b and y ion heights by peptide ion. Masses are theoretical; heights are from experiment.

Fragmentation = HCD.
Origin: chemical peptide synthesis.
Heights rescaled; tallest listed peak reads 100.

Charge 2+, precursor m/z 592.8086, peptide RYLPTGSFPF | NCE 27
166.086 1 y1
263.139 100 y2
316.182 1 b5++
320.172 1 b2
388.208 1 b7++
410.207 5 y3
433.256 6 b3
461.743 1 b8++
510.269 1 b9++
530.309 1 b4
631.356 2 b5
688.378 2 b6
752.361 2 y7
775.410 15 b7
865.445 1 y8
922.478 88 b8

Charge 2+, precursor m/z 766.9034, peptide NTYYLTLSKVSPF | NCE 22
166.086 1 y1
216.098 9 b2
263.139 100 y2
350.171 27 y3
379.161 14 b3
449.239 1 y4
542.225 13 b4
542.787 2 b9++
577.334 10 y5
592.322 1 b10++
635.838 3 b11++
655.309 8 b5
659.358 3 y11++
664.366 21 y6
684.364 4 b12++
709.882 1 y12++
756.356 6 b6
777.451 14 y7
869.440 3 b7
878.498 28 y8
956.472 4 b8
991.582 20 y9
1084.567 3 b9
1154.646 15 y10
1183.636 20 b10
1270.668 60 b11
1317.709 7 y11

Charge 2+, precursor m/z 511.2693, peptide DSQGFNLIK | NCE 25
147.113 23 y1
203.066 18 b2
260.197 12 y2
317.700 1 y5++
331.125 4 b3
373.281 5 y3
388.146 5 b4
410.240 20 y7++
453.756 5 y8++
487.324 10 y4
535.215 1 b5
634.392 14 y5
649.258 1 b6
691.414 100 y6
762.342 4 b7
819.472 23 y7
875.426 3 b8
906.504 1 y8